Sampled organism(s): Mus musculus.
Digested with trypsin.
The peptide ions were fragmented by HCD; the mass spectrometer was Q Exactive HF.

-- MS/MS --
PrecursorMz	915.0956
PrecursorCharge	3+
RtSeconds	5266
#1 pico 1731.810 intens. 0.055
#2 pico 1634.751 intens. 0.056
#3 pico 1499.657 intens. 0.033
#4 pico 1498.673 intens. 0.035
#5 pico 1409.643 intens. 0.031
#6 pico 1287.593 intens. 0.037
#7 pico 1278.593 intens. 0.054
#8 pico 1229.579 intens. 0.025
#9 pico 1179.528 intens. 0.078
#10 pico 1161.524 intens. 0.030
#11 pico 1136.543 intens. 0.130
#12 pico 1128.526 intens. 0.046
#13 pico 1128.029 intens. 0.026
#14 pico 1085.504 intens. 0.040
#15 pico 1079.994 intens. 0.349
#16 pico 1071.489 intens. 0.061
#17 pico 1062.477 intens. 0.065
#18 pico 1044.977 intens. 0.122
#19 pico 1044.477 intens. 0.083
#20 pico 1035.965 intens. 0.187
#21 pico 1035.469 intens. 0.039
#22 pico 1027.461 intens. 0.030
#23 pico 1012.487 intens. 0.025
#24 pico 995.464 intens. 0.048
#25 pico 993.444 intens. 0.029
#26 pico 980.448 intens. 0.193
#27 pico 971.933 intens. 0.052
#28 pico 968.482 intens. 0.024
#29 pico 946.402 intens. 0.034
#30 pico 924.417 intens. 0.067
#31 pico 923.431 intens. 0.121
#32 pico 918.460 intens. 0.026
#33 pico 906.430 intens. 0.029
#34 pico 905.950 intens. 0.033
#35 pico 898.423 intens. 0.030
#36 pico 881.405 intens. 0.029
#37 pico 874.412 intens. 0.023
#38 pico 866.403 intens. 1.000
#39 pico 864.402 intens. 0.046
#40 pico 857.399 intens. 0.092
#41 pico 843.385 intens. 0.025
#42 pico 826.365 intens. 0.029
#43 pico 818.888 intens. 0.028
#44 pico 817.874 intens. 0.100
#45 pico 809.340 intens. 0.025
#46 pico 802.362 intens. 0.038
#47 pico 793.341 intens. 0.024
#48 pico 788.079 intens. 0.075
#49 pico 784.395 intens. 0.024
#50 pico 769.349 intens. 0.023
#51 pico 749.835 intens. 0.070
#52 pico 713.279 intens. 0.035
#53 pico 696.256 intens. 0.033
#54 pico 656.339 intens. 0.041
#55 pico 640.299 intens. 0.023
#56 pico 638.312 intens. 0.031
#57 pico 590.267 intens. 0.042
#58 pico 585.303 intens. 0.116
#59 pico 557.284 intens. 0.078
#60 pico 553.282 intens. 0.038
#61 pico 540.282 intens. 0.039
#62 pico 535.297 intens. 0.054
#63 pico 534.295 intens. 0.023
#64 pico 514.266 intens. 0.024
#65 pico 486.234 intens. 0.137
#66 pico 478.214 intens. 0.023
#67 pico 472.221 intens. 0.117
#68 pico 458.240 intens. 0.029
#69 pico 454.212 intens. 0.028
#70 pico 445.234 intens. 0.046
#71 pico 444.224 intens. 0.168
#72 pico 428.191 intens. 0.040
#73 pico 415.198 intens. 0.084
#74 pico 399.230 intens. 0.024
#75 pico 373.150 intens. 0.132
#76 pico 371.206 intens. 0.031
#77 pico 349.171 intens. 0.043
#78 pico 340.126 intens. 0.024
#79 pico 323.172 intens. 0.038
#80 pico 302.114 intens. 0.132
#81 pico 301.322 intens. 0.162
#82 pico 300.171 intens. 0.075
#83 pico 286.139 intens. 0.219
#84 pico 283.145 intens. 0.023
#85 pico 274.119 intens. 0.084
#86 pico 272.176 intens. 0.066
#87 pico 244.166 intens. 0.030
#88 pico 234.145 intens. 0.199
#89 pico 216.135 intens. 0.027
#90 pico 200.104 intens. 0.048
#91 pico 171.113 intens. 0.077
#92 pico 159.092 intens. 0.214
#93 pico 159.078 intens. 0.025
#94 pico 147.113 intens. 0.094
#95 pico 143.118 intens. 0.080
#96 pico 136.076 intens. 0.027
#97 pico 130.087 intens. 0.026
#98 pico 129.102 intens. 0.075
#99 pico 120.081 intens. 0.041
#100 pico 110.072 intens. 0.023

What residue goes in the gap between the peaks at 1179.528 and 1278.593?
The peaks are 99.065 apart, matching valine (V) with residue mass 99.068.

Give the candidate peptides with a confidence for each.
1. VADWLAQNNPPQMVWERTEEDSK - 99%

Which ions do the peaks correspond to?
129.102 y1-H2O+
130.087 y1-NH3+
143.118 a2+
147.113 y1+
159.092 immonium W
171.113 b2+
200.104 internal AQ
216.135 y2-H2O+
234.145 y2+
272.176 internal WL-CO
274.119 internal DW-CO
286.139 b3+
300.171 internal WL
302.114 internal DW
323.172 internal PPQ
349.171 y3+
371.206 internal WLA
373.150 internal ADW
415.198 internal DWL
428.191 internal AQNN
444.224 a4+
454.212 b4-H2O+
472.221 b4+
478.214 y4+
486.234 internal ADWL
553.282 internal PPQMV
585.303 b5+
590.267 y9++
656.339 b6+
769.349 y12++
784.395 b7+
817.874 y13++
857.399 y14-H2O++
864.402 y7+
866.403 y14++
881.405 b8-NH3+
923.431 y15++
971.933 y16-NH3++
980.448 y16++
993.444 y8+
995.464 b9-NH3+
1012.487 b9+
1035.469 y17-H2O++
1035.965 y17-NH3++
1044.477 y17++
1044.977 y17++ iso1
1071.489 y18-NH3++
1079.994 y18++
1128.029 y19-NH3++
1128.526 y19-NH3++ iso1
1136.543 y19++
1161.524 y9-H2O+
1179.528 y9+
1229.579 y20++
1278.593 y10+
1409.643 y11+
1634.751 y13+
1731.810 y14+

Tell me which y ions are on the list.
y1, y2, y3, y4, y7, y8, y9, y10, y11, y12, y13, y14, y15, y16, y17, y18, y19 and y20.

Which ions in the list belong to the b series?
b2, b3, b4, b5, b6, b7 and b9.

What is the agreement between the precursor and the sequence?
Expected m/z 915.0975; deviation -2.1 ppm.

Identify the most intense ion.
Assignment for m/z 866.403: y14++, i.e. the last 14 residues (PPQMVWERTEEDSK), charge 2+.